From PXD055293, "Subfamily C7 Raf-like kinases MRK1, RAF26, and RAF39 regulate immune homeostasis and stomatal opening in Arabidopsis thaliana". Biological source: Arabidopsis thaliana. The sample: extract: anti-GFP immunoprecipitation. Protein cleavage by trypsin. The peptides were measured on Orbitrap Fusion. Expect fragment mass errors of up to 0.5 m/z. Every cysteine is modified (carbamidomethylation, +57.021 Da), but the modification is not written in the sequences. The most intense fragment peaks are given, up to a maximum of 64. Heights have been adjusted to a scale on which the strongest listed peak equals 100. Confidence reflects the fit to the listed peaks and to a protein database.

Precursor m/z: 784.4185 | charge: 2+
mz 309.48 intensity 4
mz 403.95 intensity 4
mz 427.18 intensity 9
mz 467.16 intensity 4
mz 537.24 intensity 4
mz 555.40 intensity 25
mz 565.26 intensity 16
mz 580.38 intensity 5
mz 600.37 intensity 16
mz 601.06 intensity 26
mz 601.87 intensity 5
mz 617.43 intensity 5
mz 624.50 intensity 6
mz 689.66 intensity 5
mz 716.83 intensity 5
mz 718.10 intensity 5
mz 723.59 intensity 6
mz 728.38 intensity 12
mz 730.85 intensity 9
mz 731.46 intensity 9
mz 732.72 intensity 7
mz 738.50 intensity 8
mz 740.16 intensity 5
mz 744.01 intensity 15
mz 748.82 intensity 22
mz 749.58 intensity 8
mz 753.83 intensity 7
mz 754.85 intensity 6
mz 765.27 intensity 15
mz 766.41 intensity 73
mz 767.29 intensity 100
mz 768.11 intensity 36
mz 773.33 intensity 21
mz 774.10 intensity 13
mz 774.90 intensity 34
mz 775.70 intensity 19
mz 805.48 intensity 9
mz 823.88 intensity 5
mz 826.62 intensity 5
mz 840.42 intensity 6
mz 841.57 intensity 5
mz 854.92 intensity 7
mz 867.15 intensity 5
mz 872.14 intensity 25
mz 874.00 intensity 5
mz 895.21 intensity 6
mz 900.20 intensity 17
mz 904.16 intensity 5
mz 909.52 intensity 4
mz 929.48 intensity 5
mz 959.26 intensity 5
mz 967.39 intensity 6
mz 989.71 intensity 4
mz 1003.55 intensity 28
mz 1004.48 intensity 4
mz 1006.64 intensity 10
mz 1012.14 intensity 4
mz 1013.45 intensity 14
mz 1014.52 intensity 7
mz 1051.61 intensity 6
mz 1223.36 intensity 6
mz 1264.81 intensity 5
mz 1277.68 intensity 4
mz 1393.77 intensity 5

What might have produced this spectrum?
#1 (-17.03)-QWAPVYGDLPLGLR (prob. 99%)

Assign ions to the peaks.
a5	537.24
y5	555.40
b5	565.26
y11²⁺	600.37
b6	728.38
y7-NH3	766.41
b7-H2O	767.29
b7-H2O M+1	768.11
y8	840.42
y9	1003.55
y9 M+1	1004.48
b9	1013.45
b9 M+1	1014.52
b13	1393.77

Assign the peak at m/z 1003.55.
The m/z 1003.55 peak is y9, meaning the last 9 residues (YGDLPLGLR), charge 1+.

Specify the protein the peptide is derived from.
MACPF domain-containing protein NSL1 (NSL1, Q9SGN6), residues 345 to 358 (other genes whose proteins hold it: 1).

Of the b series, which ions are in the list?
b5, b6, b9 and b13.